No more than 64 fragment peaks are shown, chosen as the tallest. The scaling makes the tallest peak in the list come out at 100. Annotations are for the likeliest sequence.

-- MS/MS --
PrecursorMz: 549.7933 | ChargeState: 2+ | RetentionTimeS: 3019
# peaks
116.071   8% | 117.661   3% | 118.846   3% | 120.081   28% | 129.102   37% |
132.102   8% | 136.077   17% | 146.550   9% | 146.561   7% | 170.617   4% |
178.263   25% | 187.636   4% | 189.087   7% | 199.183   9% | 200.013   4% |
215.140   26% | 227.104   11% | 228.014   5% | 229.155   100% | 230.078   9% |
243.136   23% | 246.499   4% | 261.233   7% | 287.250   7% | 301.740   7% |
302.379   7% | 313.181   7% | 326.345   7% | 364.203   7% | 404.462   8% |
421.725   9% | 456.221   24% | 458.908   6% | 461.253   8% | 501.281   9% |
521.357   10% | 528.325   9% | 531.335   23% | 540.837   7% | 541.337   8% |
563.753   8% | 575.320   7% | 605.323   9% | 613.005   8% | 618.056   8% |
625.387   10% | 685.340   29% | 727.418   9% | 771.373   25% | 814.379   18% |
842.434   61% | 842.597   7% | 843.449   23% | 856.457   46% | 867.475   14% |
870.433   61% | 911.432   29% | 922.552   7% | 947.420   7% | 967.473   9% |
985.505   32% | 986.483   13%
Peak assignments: {"132.102": "y1", "229.155": "y2", "727.418": "y6", "364.203": "y6++", "856.457": "y7", "985.505": "y8", "243.136": "b2", "771.373": "b6", "870.433": "b7", "967.473": "b8", "215.140": "a2", "842.434": "a7"}
Rank 1: IEEERNVPL
Chance of being right: 0.99
Could also be: none
Protein: Cyclin-G1 (CCNG1, P51959)
Residues: 109-117
Taxon: Homo sapiens
Observed mass: 1097.572 Da
Order taken from the database: E4-N6

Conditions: The sample under study is from Homo sapiens. Sample details: clinical group: acute myeloid leukemia; extract: HLA-bound peptides (immunoprecipitation). Protease: none. Fragmented by HCD.